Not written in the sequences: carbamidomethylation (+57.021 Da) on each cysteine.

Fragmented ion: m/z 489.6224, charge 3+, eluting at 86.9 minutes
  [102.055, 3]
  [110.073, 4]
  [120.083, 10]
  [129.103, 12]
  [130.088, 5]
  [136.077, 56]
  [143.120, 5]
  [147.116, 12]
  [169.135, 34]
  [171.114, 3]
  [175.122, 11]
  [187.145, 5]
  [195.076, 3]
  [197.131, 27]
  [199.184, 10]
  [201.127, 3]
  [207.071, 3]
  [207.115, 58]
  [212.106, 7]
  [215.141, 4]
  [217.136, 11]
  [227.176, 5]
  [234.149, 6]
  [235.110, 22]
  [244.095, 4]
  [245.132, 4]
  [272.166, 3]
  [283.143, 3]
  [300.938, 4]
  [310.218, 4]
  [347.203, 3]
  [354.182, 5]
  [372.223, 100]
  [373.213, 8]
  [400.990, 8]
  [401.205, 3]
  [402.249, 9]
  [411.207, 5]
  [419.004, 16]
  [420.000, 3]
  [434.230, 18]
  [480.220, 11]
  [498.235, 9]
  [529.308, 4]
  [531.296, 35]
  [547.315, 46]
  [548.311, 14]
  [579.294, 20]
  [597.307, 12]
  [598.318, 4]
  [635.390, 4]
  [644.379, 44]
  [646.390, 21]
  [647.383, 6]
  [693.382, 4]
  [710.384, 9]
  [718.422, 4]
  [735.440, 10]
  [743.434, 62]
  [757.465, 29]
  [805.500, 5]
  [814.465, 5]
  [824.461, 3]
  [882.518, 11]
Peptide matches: {"NPAAGSVILLENLR": "99%"}
Mods: none | Formula: C64H111N19O20 | Precursor mass error: +13.7 ppm | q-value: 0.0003 | Cleavage: one end was not made by the enzyme | Order not fixed by the main ion series: N1-P2, N12-L13
Interpreted peaks: 102.055 is imm E | 175.122 is y1 | 195.076 is b2-NH3 | 212.106 is b2 | 283.143 is b3 | 354.182 is b4 | 402.249 is y3 | 411.207 is b5 | 480.220 is b6-H2O | 498.235 is b6 | 531.296 is y4 | 579.294 is b7-H2O | 597.307 is b7 | 644.379 is y5 | 710.384 is b8 | 757.465 is y6

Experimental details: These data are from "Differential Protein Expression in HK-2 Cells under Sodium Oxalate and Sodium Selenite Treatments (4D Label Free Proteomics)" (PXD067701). The sample was taken from Homo sapiens. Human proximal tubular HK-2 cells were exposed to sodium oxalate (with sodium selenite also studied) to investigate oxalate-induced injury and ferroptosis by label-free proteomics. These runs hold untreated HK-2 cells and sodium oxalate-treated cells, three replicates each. Sample conditions: strain: HK-2; material: cells. The peptides come from proteins digested with trypsin. Setup: Q Exactive, HCD.